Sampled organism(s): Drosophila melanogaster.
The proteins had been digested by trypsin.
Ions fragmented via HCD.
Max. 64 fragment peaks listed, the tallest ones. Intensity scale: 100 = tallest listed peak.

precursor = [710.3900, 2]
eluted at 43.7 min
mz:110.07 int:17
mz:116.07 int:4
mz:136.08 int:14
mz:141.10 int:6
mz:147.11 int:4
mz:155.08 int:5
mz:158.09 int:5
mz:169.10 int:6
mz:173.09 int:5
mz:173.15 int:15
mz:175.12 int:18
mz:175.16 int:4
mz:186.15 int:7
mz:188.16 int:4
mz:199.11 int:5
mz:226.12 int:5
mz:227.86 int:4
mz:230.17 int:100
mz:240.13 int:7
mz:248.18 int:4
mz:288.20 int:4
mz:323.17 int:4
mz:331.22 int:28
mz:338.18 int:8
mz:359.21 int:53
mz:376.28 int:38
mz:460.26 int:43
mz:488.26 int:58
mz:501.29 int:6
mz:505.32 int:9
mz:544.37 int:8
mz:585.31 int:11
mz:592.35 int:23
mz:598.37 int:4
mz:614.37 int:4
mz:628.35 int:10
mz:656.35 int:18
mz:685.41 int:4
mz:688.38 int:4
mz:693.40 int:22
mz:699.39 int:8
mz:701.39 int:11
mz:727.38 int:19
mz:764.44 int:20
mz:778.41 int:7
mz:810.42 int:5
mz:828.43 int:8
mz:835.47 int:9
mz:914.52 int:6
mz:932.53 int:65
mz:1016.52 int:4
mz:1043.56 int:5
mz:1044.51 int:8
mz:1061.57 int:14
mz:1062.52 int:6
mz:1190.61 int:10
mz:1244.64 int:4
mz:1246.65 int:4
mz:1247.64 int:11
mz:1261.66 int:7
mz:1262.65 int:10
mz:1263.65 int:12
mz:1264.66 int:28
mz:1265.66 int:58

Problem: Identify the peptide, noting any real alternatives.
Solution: (+229.16)-EEPAATSEK(+229.16)
Match probability: 0.99

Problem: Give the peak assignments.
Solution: y1 376.28; y2 505.32; y3 592.35; y4 693.40; y5 764.44; y6 835.47; y7 932.53; y8 1061.57; b1 359.21; b2 488.26; b3 585.31; b4 656.35; b5 727.38; b6 828.43; b8 1044.51; y7-H2O 914.52; y8-H2O 1043.56; b6-H2O 810.42; a1 331.22; a2 460.26; a4 628.35; a5 699.39; a8 1016.52; prec-H2O++ 701.39; internal PA-CO 141.10; internal AT-H2O 155.08; internal PA 169.10; internal AT 173.09; internal PAA 240.13; tag ion 230.17

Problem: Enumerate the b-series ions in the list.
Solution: b1, b2, b3, b4, b5, b6 and b8.